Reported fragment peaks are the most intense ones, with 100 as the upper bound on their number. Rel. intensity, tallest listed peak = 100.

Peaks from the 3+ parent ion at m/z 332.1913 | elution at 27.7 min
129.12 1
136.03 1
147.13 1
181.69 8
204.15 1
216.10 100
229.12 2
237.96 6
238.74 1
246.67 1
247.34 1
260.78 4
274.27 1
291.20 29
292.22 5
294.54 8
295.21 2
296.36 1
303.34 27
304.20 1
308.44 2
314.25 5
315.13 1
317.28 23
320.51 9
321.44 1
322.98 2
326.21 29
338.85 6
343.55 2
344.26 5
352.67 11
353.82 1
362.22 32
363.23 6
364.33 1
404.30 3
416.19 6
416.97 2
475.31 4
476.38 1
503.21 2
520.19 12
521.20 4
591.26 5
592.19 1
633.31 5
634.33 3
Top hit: YKVEIASGK
Match probability: 0.99
Could also be: none
Mods: none
Theoretical neutral mass: 993.5495 Da
Mass error: +2.6 ppm
Explained intensity: 44%
Bonds covered: 4 of 8
Labelled peaks:
* 291.20 = y3
* 362.22 = y4
* 181.69 = y4++
* 475.31 = y5
* 292.22 = b2
* 520.19 = b4
* 260.78 = b4++
* 633.31 = b5
* 317.28 = b5++
* 229.12 = y5-H2O++
* 352.67 = b6++ or y7++
* 326.21 = precursor-H2O+++
* 476.38 = y5 isotope
* 521.20 = b4 isotope

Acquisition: The sample was obtained from Magallana gigas. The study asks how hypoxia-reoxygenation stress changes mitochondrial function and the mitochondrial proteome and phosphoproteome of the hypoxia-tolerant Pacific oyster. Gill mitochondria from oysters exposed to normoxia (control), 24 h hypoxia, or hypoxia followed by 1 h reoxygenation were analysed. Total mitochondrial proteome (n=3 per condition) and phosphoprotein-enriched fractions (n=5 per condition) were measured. The sample: material: gill mitochondria; extract: phosphoprotein-enriched mitochondrial proteins. Proteolysis was carried out with trypsin. Ions fragmented via CID. Fragment masses are of low resolution, good to about 0.5 m/z.